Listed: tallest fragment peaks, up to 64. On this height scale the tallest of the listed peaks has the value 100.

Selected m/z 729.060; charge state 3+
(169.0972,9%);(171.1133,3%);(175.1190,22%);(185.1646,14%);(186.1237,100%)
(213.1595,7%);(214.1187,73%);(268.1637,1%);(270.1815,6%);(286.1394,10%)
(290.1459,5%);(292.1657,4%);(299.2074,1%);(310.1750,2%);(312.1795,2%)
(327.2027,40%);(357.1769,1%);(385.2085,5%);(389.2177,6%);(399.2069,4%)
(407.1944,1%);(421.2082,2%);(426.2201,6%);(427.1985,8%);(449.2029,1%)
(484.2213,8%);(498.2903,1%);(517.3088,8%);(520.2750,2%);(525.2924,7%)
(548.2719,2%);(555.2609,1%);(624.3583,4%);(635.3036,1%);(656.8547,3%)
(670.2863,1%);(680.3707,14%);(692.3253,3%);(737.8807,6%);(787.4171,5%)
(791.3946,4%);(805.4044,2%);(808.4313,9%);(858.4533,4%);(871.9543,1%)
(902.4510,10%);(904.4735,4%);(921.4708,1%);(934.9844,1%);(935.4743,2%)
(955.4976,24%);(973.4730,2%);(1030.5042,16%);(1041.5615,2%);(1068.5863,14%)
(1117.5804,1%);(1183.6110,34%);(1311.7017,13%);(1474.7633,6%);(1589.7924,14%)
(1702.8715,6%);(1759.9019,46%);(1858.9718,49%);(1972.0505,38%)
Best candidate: NVIVGLDYKDIFQYKVDR (confidence 0.99)
Mods: none | Formula: C101H157N25O29 | Theoretical neutral mass: 2184.1579 Da | Bonds covered: 16 of 17 | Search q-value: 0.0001 | Source protein: Uncharacterized protein (NVIE_010650, A0A060HNZ6) | Taxon: Nitrososphaera viennensis | Neutral mass: 2184.158 Da
Assignments:
186.1237	a2
214.1187	b2
1858.9718	y15
1759.9019	y14
327.2027	b3
1972.0505	y16
1183.6110	y9
955.4976	y7
175.1190	y1
680.3707	y5
1068.5863	y8
185.1646	int. VI-28
1589.7924	y12
1311.7017	y10
286.1394	int. GLD
808.4313	y6
517.3088	y4
213.1595	int. VI
270.1815	int. IVG
389.2177	y3
1474.7633	y11
1702.8715	y13
737.8807	y11^2
385.2085	int. VGLD
290.1459	y2
292.1657	int. YK
171.1133	int. GL
310.1750	b3-17
520.2750	int. LDYK
449.2029	int. GLDY
299.2074	a3
407.1944	int. DYK
1117.5804	b10
921.4708	y15-17^2

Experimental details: In terms of species, the sample is from Nitrososphaera viennensis EN76. Proteins were cut into peptides with trypsin. Spectrometer: Q Exactive Plus. Fragments with a clear isotope pattern were recalculated as singly charged ions.